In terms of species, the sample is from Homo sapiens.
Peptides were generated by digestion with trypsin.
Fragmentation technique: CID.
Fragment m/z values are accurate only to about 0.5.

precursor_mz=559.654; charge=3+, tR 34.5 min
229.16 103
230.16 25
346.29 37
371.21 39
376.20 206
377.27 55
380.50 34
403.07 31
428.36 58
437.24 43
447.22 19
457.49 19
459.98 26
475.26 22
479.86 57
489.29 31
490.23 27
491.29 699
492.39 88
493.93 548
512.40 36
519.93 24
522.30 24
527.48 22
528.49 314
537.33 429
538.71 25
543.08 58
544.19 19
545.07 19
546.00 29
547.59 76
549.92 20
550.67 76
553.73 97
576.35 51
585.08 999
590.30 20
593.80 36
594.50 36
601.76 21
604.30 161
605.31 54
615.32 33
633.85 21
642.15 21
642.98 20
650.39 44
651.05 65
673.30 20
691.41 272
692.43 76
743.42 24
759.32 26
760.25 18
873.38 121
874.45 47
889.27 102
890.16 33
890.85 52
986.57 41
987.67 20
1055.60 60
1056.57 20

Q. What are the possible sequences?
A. [TMT6plex]-ELDATNISIDK[TMT6plex] (confidence 99%)

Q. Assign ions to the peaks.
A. y1 (376.20) | y1 iso1 (377.27) | b6(2+) (437.24) | y2 (491.29) | y2 iso1 (492.39) | b7(2+) (493.93) | b8-H2O(2+) (528.49) | b8(2+) (537.33) | p-H2O(3+) (553.73) | b9-H2O(2+) (585.08) | b9(2+) (593.80) | y3 (604.30) | y3 iso1 (605.31) | y4-H2O (673.30) | y4 (691.41) | y4 iso1 (692.43) | b5 (759.32) | b6 (873.38) | b6 iso1 (874.45) | b7 (986.57) | b7 iso1 (987.67)

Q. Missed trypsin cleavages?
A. No missed sites.

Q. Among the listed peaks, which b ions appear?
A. b5, b6, b7, b8 and b9.

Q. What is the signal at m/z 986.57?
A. m/z 986.57 represents b7, namely the first 7 residues (ELDATNI), charge 1+.